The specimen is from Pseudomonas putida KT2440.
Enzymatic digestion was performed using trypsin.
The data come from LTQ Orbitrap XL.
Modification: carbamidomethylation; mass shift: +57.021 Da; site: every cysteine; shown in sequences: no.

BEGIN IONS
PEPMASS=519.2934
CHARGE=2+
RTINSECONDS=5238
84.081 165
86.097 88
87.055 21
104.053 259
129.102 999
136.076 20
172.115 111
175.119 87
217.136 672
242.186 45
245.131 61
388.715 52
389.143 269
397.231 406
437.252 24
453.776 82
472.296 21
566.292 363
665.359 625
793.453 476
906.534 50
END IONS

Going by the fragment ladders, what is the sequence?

Precursor m/z = 519.2934, charge = 2+, neutral mass = 1036.572 Da.

y series from the C-terminal end, starting value H2O + H+ (19.018):
y1 175.119: +156.101 = R
y3 437.252: +262.133 = possibly V + Y (order not shown)
y4 566.292: +129.040 = E
y5 665.359: +99.067 = V
y6 793.453: +128.094 = K
y7 906.534: +113.081 = L/I
Mass difference, last y ion to MH+: 131.05 = M

b fragments, read from the N-terminus, starting with one proton (1.007):
b2 245.131: +244.124 = possibly F + P, or L/I + M (order not shown)
b4 472.296: +227.165 = possibly K + V (order not shown)

These singly charged ions give only part of the sequence: MLKVE{262.133}R. Each L may be isoleucine.

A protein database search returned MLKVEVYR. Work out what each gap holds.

VY weighs 262.132, for the gap of 262.133.
Total: 1036.574 Da calculated, 1036.572 Da from the precursor.

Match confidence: 0.99
Fragment ions:
84.081: imm K-NH3
86.097: imm L/I
104.053: imm M
136.076: imm Y
175.119: y1
217.136: a2
242.186: internal LK
245.131: b2
388.715: y6-NH3++
397.231: y6++
437.252: y3
453.776: y7++
472.296: b4
566.292: y4
665.359: y5
793.453: y6
906.534: y7